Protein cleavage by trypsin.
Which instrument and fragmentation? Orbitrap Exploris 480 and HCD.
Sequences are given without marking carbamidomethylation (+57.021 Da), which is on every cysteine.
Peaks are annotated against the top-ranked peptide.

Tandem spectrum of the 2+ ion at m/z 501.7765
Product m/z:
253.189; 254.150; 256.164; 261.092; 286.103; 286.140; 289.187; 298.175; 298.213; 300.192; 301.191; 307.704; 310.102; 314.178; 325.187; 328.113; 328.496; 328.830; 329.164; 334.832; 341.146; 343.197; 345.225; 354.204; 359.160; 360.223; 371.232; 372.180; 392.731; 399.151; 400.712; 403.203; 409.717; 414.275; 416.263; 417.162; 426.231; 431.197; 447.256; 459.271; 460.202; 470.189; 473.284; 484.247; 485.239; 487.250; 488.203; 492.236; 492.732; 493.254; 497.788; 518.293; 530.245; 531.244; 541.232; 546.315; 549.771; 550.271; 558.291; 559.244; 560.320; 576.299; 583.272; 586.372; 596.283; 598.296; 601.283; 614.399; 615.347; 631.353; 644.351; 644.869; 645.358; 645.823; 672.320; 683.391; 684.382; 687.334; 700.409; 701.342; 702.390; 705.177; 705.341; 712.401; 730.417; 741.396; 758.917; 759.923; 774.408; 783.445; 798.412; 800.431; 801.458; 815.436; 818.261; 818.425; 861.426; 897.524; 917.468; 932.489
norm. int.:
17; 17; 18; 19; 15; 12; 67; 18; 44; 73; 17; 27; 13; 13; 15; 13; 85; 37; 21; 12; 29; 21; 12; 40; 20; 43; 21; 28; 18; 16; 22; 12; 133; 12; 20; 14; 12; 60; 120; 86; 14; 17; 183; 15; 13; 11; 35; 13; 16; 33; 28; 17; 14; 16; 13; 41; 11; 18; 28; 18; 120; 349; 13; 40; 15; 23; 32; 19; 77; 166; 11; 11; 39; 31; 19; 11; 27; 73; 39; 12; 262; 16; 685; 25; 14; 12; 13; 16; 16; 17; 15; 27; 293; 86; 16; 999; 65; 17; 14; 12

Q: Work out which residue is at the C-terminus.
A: Lysine (K)

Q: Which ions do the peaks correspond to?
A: y3 +AAK = 289.187, y4 +A = 360.223, y5 +S = 447.256, y6 +E = 576.299, y7 +E = 705.341, y8 +I = 818.425, y8²⁺ = 409.717, b3 +AII = 298.213, y4-NH3 = 343.197, y6-H2O = 558.291, y7-H2O = 687.334, y8-H2O²⁺ = 400.712, internal-EESA = 417.162

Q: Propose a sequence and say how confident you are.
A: AIIEESAAAK
ID confidence: 99%
Further peaks fit a co-eluting peptide: STDNLGAVAR/2 at m/z 502.26, with y3 = 345.225, y4 = 416.263, y5 = 473.284, b5 = 531.244, y7 = 700.409, y8 = 815.436